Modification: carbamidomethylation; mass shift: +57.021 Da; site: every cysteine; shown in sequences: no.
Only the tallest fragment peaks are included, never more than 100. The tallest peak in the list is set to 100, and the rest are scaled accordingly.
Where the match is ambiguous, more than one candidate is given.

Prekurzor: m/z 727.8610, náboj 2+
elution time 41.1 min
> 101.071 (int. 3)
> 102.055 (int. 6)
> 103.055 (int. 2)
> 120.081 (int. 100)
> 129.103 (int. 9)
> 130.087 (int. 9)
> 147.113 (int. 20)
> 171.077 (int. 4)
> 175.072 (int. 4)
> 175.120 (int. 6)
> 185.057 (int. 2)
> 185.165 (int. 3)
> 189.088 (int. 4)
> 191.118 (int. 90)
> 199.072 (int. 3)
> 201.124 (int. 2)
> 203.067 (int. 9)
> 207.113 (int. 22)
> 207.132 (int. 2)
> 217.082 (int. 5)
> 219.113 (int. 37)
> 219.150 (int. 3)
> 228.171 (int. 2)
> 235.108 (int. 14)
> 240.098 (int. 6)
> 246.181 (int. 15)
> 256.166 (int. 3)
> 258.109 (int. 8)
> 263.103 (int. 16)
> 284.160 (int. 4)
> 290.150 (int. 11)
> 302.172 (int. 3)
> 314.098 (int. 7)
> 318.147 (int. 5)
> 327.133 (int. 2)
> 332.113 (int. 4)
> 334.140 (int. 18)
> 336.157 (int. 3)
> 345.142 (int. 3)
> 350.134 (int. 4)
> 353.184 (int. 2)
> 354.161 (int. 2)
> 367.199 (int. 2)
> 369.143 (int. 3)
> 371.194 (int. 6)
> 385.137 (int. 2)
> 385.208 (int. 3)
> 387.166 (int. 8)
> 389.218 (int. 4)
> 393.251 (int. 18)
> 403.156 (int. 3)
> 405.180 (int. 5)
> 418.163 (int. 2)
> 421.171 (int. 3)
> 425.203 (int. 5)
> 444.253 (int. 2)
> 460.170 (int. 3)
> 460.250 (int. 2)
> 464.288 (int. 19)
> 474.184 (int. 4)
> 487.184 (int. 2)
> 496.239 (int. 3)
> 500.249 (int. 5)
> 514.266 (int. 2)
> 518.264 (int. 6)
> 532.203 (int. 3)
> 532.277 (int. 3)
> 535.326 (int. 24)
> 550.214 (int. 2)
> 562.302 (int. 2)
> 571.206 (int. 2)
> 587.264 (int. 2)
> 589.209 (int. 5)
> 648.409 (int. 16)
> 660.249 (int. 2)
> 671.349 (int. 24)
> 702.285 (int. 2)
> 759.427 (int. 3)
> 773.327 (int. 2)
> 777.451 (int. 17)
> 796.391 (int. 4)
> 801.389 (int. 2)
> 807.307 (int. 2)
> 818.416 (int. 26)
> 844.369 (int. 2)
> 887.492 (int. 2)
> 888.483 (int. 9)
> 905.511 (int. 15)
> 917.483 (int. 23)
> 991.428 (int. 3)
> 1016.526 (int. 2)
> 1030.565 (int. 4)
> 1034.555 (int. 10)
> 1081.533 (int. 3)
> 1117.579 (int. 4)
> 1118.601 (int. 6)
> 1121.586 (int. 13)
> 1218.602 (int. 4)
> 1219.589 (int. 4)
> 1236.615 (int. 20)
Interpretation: AFDSEQEIAAFVK
Est. probability: 0.99
Competing matches: none close
Molecular formula: C66H99N15O22 | Calculated mass: 1453.7089 Da | Precursor mass error: -1.0 ppm | Bonds covered: 11 of 12
Explained peaks:
immonium Q 101.071
immonium E 102.055
immonium F 120.081
y1-18 129.103
y1-17 130.087
y1 147.113
int(DS-28) 175.072
int(DS-18) 185.057
int(SE-28) 189.088
a2 191.118
int(SE-18) 199.072
int(DS) 203.067
int(SE) 217.082
b2 219.113
y2-18 228.171
int(FD-28) 235.108
int(EQ-18) 240.098
y2 246.181
int(IAA) 256.166
int(EQ) 258.109
int(FD) 263.103
int(AAF) 290.150
int(SEQ-18) 327.133
b3 334.140
int(SEQ) 345.142
int(FDS) 350.134
int(QEI-18) 353.184
int(QEI) 371.194
int(EIAA) 385.208
int(AAFV) 389.218
y3 393.251
b4 421.171
y8-18^2 444.253
int(DSEQ) 460.170
y4 464.288
int(SEQE) 474.184
b5-18 532.203
y5 535.326
b5 550.214
y6 648.409
y7 777.451
y8-18 887.492
y8-17 888.483
y8 905.511
y9 1034.555
y10 1121.586
y11-18 1218.602
y11-17 1219.589
y11 1236.615

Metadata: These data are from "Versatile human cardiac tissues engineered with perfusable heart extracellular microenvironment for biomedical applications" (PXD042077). Sampled organism(s): Sus scrofa domesticus. Sample details: material: decellularized heart extracellular matrix hydrogel. Digestion enzyme: trypsin. Which instrument and fragmentation? Q Exactive HF and HCD.